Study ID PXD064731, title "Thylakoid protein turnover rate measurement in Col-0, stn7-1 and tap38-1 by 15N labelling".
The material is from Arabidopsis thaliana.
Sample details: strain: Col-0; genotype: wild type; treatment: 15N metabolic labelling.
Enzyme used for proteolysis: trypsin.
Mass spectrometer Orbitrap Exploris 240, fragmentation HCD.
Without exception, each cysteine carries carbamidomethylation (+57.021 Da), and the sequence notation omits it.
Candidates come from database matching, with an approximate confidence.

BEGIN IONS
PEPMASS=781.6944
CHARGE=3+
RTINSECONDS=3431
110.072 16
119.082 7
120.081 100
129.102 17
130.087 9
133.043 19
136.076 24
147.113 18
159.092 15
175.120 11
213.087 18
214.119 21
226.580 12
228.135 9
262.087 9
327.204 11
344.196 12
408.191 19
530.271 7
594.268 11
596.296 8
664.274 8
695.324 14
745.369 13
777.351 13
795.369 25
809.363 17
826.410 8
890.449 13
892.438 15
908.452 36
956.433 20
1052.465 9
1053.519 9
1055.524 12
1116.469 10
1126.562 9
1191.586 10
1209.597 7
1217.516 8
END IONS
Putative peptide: EEATHNLLFATCFNTWGGM(ox)K [confident, 99%]
Modifications: oxidation on M19
Molecular formula: C103H151N27O32S2
Theoretical neutral mass: 2342.0460 Da
Precursor mass error: +6.6 ppm
Bonds covered: 11 of 19
Order not shown by the fragments: E1-L7, G17-M19
What each peak is: immonium F (120.08) | b8 (908.45) | b7 (795.37) | y8 (956.43) | y4 (408.19) | immonium C(cam) (133.04) | y1 (147.11) | y1-H2O (129.10) | y7 (809.36) | immonium H (110.07) | immonium W (159.09) | y8-CH4SO (892.44) | y6 (695.32) | b8-H2O (890.45) | y7-CH4SO (745.37) | b7-H2O (777.35) | b9 (1055.52) | y4-CH4SO (344.20) | y5 (594.27) | y9 (1116.47) | y9-CH4SO (1052.47) | internal NL (228.14) | internal TC (262.09) | y1-NH3 (130.09) | b10 (1126.56) | y10 (1217.52) | b6-H2O (664.27) | y5-CH4SO (530.27) | b11-H2O (1209.60)